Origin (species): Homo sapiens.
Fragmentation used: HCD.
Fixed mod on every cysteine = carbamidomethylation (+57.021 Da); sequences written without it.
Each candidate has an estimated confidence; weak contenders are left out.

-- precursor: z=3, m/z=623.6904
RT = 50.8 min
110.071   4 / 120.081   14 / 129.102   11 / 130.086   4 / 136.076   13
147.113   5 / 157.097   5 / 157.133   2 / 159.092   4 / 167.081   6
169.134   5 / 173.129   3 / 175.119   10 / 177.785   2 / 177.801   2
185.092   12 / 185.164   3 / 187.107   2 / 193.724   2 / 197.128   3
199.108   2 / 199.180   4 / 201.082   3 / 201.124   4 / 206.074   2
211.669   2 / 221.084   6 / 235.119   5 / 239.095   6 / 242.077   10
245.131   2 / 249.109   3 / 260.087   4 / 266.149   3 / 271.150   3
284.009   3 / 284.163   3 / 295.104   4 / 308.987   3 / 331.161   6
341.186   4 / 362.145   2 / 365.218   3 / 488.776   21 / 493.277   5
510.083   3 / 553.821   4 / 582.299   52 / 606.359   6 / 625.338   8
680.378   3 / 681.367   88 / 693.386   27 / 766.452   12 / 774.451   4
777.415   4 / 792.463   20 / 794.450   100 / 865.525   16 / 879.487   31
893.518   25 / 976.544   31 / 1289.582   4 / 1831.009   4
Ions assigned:
147.113: y1 +K
365.218: y3 +AF
493.277: y4 +Q
606.359: y5 +L
693.386: y6 +S
792.463: y7 +V
879.487: y8 +S
976.544: y9 +P
488.776: y9^2
271.150: b2 +NR
582.299: b5 +PVD
681.367: b6 +V
341.186: b6^2
794.450: b7 +L
893.518: b8 +V
129.102: y1-H2O
130.086: y1-NH3
774.451: y7-H2O
777.415: b7-NH3
680.378: b13-NH3^2
766.452: a7
865.525: a8
157.097: int(PS-CO)
167.081: int(PS-H2O)
169.134: int(PV-CO)
173.129: int(SL-CO)
185.092: int(PS)
187.107: int(SV)
197.128: int(PV)
201.124: int(SL)
120.081: immonium F
Proposed peptides:
1. NRPVDVLVPSVSLQAFK (prob. 99%)
Modifications: none
Elemental formula: C85H141N23O24
Calculated monoisotopic mass: 1868.0520 Da
Explained intensity: 79%
Bond coverage: 12 of 16
Protein: Carboxypeptidase A4 (CPA4, Q9UI42)
Measured neutral mass: 1868.049 Da
Order not fixed by the main ion series: N1-R2, P3-D5, A15-F16